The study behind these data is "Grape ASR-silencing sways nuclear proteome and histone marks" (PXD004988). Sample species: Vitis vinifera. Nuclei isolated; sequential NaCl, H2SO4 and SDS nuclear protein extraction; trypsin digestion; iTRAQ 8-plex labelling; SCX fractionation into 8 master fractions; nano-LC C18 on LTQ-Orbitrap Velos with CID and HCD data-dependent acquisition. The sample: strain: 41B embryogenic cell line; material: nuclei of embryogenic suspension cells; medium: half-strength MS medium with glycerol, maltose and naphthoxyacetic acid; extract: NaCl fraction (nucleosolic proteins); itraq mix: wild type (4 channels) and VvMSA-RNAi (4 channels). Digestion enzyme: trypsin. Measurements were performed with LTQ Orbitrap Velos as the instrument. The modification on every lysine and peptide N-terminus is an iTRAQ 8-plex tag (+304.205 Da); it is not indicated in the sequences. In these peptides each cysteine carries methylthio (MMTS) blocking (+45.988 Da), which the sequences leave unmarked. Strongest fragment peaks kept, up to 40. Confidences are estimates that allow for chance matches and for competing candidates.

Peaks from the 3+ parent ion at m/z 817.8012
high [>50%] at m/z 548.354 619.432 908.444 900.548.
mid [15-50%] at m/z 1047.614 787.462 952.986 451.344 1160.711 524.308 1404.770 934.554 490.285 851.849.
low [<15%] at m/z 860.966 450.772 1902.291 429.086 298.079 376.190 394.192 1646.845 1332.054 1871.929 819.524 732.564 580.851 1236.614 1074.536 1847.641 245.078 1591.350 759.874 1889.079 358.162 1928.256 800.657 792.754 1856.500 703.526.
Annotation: 819.524 y5, 934.554 y6 +D, 490.285 b2 +NA, 787.462 b5 +PSI, 900.548 b6 +I, 1047.614 b7 +F, 1160.711 b8 +I, 1404.770 b10 +DE, 245.078 int(DE), 358.162 int(IDE), 376.190 int(FID)
Peptide matches:
* NAPSIIFIDELDSIAPK	weak, 50%
* NAPSIIFIDEIDSIAPK	weak, 50%